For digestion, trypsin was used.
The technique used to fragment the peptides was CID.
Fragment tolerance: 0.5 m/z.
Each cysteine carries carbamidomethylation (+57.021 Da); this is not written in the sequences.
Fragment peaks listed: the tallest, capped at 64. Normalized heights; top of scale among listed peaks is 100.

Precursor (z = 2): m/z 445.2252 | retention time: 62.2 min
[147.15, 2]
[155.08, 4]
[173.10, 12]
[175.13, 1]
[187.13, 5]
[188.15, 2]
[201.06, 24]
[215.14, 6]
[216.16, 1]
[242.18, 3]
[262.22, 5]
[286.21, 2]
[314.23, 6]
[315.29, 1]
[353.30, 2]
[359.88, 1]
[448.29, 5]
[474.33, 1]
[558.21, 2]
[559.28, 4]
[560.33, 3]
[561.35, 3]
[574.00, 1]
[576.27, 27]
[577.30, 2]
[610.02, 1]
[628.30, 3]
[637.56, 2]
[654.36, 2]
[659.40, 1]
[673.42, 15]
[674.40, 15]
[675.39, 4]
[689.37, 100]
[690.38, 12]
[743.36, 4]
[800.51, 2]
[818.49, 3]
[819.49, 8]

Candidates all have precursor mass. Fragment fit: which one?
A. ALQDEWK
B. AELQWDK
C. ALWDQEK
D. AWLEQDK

Best fit: B
Compare the matched b and y ions: 5 for A, 10 for B, 4 for C and 5 for D.

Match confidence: 98%
Ion assignments: 689.37 y5; 576.27 y4; 201.06 b2; 173.10 a2; 690.38 y5 13C; 314.23 b3; 448.29 y3; 262.22 y2; 559.28 y4-17; 743.36 b6; 818.49 y6; 628.30 b5; 147.15 y1; 577.30 y4 13C; 558.21 y4-18; 286.21 a3